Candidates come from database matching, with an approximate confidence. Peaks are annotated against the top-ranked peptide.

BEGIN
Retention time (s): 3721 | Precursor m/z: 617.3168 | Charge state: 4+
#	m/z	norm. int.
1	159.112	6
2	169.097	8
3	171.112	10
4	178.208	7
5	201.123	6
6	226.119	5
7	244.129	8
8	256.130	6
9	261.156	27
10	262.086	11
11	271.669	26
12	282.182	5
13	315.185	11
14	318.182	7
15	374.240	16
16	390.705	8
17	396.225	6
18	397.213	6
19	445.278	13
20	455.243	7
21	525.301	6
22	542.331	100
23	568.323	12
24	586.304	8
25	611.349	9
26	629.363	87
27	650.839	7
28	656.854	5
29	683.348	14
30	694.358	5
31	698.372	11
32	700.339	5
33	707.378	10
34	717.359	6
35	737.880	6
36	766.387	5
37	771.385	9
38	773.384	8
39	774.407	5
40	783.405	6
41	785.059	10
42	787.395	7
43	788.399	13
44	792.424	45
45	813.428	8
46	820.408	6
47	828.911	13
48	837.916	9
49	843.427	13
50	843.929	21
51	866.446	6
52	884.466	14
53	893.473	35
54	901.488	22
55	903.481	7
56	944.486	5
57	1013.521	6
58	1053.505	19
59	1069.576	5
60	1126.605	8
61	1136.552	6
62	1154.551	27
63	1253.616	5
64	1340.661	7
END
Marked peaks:
  261.156 y2 +NK
  374.240 y3 +L
  445.278 y4 +A
  542.331 y5 +P
  271.669 y5^2
  629.363 y6 +S
  315.185 y6^2
  792.424 y7 +Y
  893.473 y8 +T
  1053.505 y9 +C[Carbamidomethyl]
  1154.551 y10 +T
  1253.616 y11 +V
  1340.661 y12 +S
  785.059 y21^3
  171.112 b2 +LG
  318.182 b3 +F
  568.323 b5 +LH
  813.428 b8 +SGT
  884.466 b9 +A
  1126.605 b10 +K[GG]
  656.854 b12^2 +SV
  707.378 b13^2 +T
  787.395 b14^2 +C[Carbamidomethyl]
  837.916 b15^2 +T
  244.129 y2-17
  525.301 y5-17
  611.349 y6-18
  1136.552 y10-18
  866.446 b9-18
  698.372 b13-18^2
  828.911 b15-18^2
  169.097 int(PA)
  201.123 int(VT)
  256.130 int(SPA)
  262.086 int(TC[Carbamidomethyl])
  282.182 int(PAL)
  396.225 int(PALN)
  455.243 int(GFLH)
Candidate peptides:
* LGFLHSGTAK[GG]SVTC[Carbamidomethyl]TYSPALNK (secure)
Elemental formula: C108H172N30O34S
Calculated monoisotopic mass: 2465.2373 Da
Precursor mass error: +0.3 ppm
Bonds covered: 17 of 21
Species: Homo sapiens

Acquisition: The analysed material came from Homo sapiens. Sample conditions: strain: HEK293T; material: cells; genotype: mysterin wild type overexpression; extract: K-ε-GG ubiquitin remnant peptide enrichment. Protease for the digest: trypsin. Acquired on Orbitrap Fusion Lumos with HCD.